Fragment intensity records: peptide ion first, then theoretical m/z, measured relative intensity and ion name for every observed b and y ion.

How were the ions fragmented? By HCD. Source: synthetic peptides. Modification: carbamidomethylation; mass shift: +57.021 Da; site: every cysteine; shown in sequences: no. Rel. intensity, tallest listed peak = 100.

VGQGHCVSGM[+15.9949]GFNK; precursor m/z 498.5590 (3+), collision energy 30
147.113 7 y1
157.097 15 b2
261.156 13 y2
285.156 1 b3
306.644 1 y5++
320.137 3 b6++
335.155 1 y6++
408.224 3 y3
413.187 1 b8++
441.698 1 b9++
465.246 14 y4
543.726 1 b11++
576.750 9 y10++
605.261 16 y11++
612.281 5 y5
639.267 13 b6
669.290 19 y12++
669.302 19 y6
697.801 100 y13++
738.335 6 b7
756.334 24 y7
855.403 8 y8
882.389 3 b9
1015.434 14 y9
1209.514 1 y11

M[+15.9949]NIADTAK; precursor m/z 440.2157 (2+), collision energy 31
147.113 61 y1
218.150 22 y2
262.086 19 b2
319.198 54 y3
375.170 14 b3
434.225 33 y4
505.262 100 y5
618.346 84 y6
732.389 14 y7

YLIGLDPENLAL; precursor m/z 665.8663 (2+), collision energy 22
132.102 21 y1
203.139 53 y2
277.155 31 b2
316.223 4 y3
390.239 12 b3
447.260 15 b4
560.344 33 b5
656.361 27 y6
675.371 25 b6
771.388 22 y7
884.472 4 y8
901.467 13 b8
941.494 9 y9
1015.509 100 b9
1054.578 6 y10
1128.594 73 b10
1199.631 24 b11

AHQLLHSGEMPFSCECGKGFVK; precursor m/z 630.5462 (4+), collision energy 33
147.113 40 y1
197.128 3 y3++
209.103 100 b2
246.181 15 y2
318.197 2 y6++
337.162 23 b3
350.698 19 b6++
393.250 4 y3
394.214 9 b7++
398.213 11 y7++
401.198 1 b11+++
422.725 4 b8++
462.734 3 y8++
472.553 9 y12+++
479.231 6 b13+++
487.246 94 b9++
542.749 11 y9++
552.766 61 b10++
563.330 27 b5
578.366 5 y5
586.265 17 y10++
601.293 15 b11++
635.388 22 y6
652.952 6 y17+++
659.800 11 y11++
674.827 10 b12++
690.638 2 b18+++
690.646 2 y18+++
700.389 7 b6
708.326 63 y12++
709.645 2 b19+++
718.343 4 b13++
771.027 5 y20+++
773.846 14 y13++
787.421 8 b7
795.418 26 y7
844.442 2 b8
866.878 6 y15++
910.394 11 y16++
924.461 19 y8
973.485 15 b9
978.924 3 y17++
1084.491 14 y9
1104.526 17 b10
1171.523 25 y10
1318.592 7 y11
1415.645 12 y12

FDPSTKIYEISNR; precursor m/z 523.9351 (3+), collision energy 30
175.119 4 y1
263.103 26 b2
289.162 2 y2
376.194 21 y3
391.196 2 y6++
489.278 22 y4
511.785 7 y8++
562.309 12 y9++
605.825 29 y10++
618.321 22 y5
654.351 100 y11++
711.865 9 y12++
781.384 41 y6
894.468 28 y7
1022.563 5 y8
1123.611 2 y9
1210.643 1 y10

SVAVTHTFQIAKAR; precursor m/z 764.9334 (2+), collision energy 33
175.119 93 y1
187.108 32 b2
246.156 8 y2
258.145 100 b3
357.213 14 b4
445.288 12 y4
458.261 8 b5
536.307 26 y9++
558.372 13 y5
578.311 9 b11++
586.830 33 y10++
595.320 12 b6
636.365 15 y11++
671.883 31 y12++
686.431 17 y6
833.499 48 y7
843.436 10 b8
934.547 85 y8
971.495 10 b9
1071.606 67 y9
1155.616 12 b11
1172.653 85 y10
1271.722 14 y11
1342.759 13 y12

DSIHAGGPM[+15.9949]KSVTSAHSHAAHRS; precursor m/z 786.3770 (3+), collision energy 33
453.209 20 b4
470.247 7 y4
524.246 13 b5
541.284 11 y5
581.268 7 b6
581.279 7 y11++
674.329 6 y13++
678.343 14 y6
765.375 100 y7
888.932 11 y17++
902.434 12 y8
917.442 40 y18++
952.961 34 y19++
1021.490 9 y20++
1161.551 8 y11